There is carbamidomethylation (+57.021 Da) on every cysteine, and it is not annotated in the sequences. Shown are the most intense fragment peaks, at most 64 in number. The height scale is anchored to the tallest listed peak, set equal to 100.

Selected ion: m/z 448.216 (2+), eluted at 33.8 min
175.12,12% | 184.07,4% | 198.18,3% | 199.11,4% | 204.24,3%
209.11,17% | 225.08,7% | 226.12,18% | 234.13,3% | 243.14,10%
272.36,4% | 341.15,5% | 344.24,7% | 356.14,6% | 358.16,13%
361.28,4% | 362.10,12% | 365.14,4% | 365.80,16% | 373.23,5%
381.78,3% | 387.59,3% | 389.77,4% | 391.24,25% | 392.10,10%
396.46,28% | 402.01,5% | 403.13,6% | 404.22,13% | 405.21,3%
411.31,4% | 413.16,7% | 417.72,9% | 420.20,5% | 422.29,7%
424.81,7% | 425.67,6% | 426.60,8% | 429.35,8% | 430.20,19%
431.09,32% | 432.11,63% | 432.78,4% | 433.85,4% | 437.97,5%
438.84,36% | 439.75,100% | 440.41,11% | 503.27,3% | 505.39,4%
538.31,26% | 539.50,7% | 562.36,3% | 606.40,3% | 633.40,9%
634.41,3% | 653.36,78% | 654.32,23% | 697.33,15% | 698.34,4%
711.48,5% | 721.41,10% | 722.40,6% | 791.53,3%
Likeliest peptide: NKDFTDR
Conf.: probable, 90%
Modified residues: none | Calculated monoisotopic mass: 894.4195 Da | Share of listed intensity explained: 35% | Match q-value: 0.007 | Species: Myxococcus xanthus | Residues whose order the peaks leave open: N1-K2
Ion assignments: 175.12 -> y1, 225.08 -> b2-H2O, 226.12 -> b2-NH3, 243.14 -> b2, 341.15 -> b3-NH3, 358.16 -> b3, 373.23 -> y3-H2O, 391.24 -> y3, 438.84 -> prec-H2O++, 505.39 -> b4, 538.31 -> y4, 539.50 -> y4 iso1, 606.40 -> b5, 653.36 -> y5, 654.32 -> y5 iso1, 721.41 -> b6

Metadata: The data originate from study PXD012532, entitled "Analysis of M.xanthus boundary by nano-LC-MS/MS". The sample is from Myxococcus xanthus DK 1622. Conditions of this sample: strain: DK1622; material: colony cells from interaction zone; medium: CTT agar (1.5%); pairing: wild type with wild type (non-boundary); genotype: wild type. Protein cleavage by trypsin. Note that the data were acquired on LTQ Orbitrap Velos with CID fragmentation. Fragments were measured at unit resolution, so match them within 0.5 m/z.